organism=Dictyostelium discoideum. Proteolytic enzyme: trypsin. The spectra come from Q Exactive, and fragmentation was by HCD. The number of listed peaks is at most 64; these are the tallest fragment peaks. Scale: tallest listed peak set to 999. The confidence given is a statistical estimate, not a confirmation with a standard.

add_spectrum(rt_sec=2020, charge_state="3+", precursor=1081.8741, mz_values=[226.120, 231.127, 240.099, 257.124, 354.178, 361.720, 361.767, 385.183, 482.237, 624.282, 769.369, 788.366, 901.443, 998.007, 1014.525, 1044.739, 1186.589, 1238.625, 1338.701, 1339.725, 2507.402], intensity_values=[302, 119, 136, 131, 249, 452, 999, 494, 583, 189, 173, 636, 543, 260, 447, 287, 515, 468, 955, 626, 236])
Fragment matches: 788.366 (y7) | 901.443 (y8 +I) | 1014.525 (y9 +I) | 1338.701 (y12 +PQV) | 257.124 (b2 +QQ) | 385.183 (b3 +Q) | 769.369 (b6 +QQQ) | 240.099 (b2-NH3) | 624.282 (b5-NH3) | 226.120 (internal QP) | 354.178 (internal QQP) | 482.237 (internal QQQP)
Assignment: QQQQQQPQQQPQQQSSPQVIISNNNSPR, 0.90
PTMs: none | Elemental formula: C132H215N47O49 | Mass error: +7.0 ppm | Source protein: PH domain-containing protein DDB_G0275795 (DDB_G0275795, Q1ZXL0) | Precursor neutral mass: 3242.600 Da | Order not fixed by the main ion series: P7-S16, P17-V19, S22-R28